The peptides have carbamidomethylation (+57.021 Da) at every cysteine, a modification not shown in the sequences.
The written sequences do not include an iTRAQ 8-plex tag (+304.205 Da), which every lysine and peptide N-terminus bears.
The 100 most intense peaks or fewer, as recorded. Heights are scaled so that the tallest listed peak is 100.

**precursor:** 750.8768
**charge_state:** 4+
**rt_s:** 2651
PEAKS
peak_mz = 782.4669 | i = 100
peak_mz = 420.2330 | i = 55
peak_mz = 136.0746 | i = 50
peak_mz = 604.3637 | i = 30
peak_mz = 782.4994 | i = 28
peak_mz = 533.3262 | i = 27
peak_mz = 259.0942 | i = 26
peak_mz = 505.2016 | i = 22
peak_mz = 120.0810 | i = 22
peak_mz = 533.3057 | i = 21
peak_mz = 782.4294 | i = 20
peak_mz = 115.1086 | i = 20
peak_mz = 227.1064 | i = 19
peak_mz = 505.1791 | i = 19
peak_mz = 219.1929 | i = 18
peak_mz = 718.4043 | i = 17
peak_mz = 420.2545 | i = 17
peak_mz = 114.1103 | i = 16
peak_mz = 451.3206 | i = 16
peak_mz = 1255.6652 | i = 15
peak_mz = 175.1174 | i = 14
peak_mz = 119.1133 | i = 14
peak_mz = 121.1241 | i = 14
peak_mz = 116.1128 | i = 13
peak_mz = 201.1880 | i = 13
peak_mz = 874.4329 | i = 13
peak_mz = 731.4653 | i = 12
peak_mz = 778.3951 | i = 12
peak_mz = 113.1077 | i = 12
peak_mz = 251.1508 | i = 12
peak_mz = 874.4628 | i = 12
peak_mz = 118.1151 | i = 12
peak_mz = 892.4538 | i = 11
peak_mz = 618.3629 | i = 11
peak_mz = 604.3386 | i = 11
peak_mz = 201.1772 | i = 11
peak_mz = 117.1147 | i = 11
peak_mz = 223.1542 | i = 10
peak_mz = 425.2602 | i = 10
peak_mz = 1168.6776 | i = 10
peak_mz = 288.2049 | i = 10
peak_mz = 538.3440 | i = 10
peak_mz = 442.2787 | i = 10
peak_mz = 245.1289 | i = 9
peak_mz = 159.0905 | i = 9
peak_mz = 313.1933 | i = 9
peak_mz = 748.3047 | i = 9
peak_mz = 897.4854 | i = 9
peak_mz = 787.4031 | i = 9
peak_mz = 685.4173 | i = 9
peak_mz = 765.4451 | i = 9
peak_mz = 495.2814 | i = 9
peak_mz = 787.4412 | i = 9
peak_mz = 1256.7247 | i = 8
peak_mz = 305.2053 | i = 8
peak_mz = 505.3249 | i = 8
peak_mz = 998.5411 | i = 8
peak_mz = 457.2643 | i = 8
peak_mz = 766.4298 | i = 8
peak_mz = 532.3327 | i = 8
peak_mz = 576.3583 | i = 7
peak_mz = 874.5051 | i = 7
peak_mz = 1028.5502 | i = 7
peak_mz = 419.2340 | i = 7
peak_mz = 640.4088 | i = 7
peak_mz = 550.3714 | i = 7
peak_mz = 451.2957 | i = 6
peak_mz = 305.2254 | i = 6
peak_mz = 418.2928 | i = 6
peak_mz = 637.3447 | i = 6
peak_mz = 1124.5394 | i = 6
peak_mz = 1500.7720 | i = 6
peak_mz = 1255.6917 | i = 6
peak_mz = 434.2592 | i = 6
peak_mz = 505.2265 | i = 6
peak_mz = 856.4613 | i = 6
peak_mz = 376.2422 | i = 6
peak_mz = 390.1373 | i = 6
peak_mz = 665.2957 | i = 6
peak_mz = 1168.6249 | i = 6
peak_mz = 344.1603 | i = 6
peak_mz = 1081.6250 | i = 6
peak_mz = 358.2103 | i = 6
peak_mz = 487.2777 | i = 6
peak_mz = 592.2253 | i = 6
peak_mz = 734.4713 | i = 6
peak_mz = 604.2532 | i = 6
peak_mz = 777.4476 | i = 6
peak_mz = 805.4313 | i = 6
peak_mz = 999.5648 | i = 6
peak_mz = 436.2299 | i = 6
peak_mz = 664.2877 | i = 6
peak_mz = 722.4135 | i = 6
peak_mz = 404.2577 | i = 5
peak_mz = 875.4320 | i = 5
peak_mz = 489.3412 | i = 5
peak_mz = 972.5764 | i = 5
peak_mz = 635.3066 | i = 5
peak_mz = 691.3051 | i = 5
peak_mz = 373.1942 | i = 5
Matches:
#1 DLANSSYSPEYDVSGITDPFLHIR - very strong
Elemental formula: C127[13C]7H202N33[15N]O44 | Calculated mass: 2999.4819 Da | Precursor error: -1.3 ppm | Backbone bonds with an ion: 16 of 23 | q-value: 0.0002 | Order not fixed by the main ion series: Y7-V13, G15-I16
Matched peaks: 113.1077 -> tag reporter | 114.1103 -> tag reporter | 115.1086 -> tag reporter | 116.1128 -> tag reporter | 117.1147 -> tag reporter | 118.1151 -> tag reporter | 119.1133 -> tag reporter | 136.0746 -> imm. Y | 175.1174 -> y1 | 288.2049 -> y2 | 358.2103 -> PFL internal | 419.2340 -> y11+++ | 420.2330 -> b1 | 425.2602 -> y3 | 505.3249 -> a2 | 533.3262 -> b2 | 538.3440 -> y4 | 576.3583 -> a3 | 604.3637 -> b3 | 685.4173 -> y5 | 718.4043 -> b4 | 765.4451 -> y6-NH3 | 782.4669 -> y6 | 805.4313 -> b5 | 874.4628 -> b6-H2O | 892.4538 -> b6 | 897.4854 -> y7 | 998.5411 -> y8 | 1124.5394 -> b8-H2O | 1168.6249 -> y10 | 1255.6917 -> y11

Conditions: organism=Arachis hypogaea. The sample: run type: fraction series; material: shell; extract: high-pH reversed-phase peptide fraction; itraq channels: mixed treatment conditions. For digestion, trypsin was used. Instrument: TripleTOF 5600.